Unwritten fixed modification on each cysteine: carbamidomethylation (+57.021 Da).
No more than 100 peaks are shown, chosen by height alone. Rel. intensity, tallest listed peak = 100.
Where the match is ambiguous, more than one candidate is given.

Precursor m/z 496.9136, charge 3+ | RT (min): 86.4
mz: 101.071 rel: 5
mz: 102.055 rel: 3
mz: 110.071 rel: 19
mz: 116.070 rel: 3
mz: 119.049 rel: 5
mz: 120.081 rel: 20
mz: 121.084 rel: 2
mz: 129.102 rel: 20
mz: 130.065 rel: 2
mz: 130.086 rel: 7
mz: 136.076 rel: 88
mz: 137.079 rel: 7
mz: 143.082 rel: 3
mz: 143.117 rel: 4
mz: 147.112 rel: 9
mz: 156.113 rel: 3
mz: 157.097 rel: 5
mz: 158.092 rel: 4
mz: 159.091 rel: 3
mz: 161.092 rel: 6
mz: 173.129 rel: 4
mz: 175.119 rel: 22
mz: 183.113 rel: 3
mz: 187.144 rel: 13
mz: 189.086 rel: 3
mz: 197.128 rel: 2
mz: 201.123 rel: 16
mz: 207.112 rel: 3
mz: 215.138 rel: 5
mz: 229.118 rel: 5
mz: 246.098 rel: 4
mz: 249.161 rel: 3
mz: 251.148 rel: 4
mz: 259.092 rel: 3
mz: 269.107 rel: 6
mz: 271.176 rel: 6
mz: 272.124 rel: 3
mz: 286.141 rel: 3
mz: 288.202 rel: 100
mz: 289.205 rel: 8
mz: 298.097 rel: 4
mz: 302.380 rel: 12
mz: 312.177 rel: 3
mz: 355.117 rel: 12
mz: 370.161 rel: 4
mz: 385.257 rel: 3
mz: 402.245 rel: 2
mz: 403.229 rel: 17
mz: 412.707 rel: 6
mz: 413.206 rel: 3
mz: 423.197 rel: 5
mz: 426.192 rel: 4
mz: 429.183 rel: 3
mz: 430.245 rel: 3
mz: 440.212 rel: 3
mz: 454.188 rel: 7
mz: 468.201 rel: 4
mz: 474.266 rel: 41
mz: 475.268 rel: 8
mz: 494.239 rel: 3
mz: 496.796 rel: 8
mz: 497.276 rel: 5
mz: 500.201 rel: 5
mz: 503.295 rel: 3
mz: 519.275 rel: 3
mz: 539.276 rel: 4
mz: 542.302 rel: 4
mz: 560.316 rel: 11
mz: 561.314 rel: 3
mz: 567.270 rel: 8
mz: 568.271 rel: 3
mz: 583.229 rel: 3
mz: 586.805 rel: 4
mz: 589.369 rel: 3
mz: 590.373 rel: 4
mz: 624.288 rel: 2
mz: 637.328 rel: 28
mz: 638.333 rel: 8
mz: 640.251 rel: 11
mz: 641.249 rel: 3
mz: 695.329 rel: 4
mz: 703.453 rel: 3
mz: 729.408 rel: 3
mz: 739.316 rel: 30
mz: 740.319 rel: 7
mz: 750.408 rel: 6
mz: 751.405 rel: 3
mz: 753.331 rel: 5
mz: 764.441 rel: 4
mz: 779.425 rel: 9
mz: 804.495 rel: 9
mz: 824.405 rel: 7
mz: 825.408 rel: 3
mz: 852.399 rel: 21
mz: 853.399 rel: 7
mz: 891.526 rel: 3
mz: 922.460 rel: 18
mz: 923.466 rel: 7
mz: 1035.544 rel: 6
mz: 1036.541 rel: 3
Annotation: 175.119: y1 | 288.202: y2 | 403.229: y3 | 474.266: y4 | 637.328: y5 | 750.408: y6 | 922.460: y8 | 1035.544: y9 | 586.805: y10(2+) | 695.329: y12(2+) | 157.097: b2 | 454.188: b4 | 567.270: b5 | 624.288: b6 | 739.316: b7 | 370.161: b7(2+) | 852.399: b8 | 158.092: y1-NH3 | 271.176: y2-NH3 | 129.102: a2 | 426.192: a4 | 539.276: a5 | 824.405: a8 | 201.123: int. DL-CO | 229.118: int. DL | 251.148: int. HI | 286.141: int. IGD | 298.097: int. CH | 355.117: int. GCH | 423.197: int. HIGD | 468.201: int. GCHI | 110.071: Imm-H | 136.076: Imm-Y | 137.079: Imm-Y M+1 | 289.205: y2 M+1 | 475.268: y4 M+1 | 568.271: b5 M+1 | 638.333: y5 M+1 | 740.319: b7 M+1 | 751.405: y6 M+1 | 825.408: a8 M+1 | 853.399: b8 M+1 | 923.466: y8 M+1 | 1036.541: y9 M+1
Leading candidate: VGCHIGDLYADLR
Conf.: 99%
Alternative assignments: nothing close
Modifications: only the fixed ones; Molecular formula: C64H101N19O20S; Calculated monoisotopic mass: 1487.7191 Da; Precursor error: -0.1 ppm; Precursor neutral mass: 1487.719 Da

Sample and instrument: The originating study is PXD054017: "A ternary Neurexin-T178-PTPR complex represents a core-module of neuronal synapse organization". The study's record names Mus musculus and Rattus norvegicus. The digesting enzyme was trypsin. How were the ions fragmented? By HCD.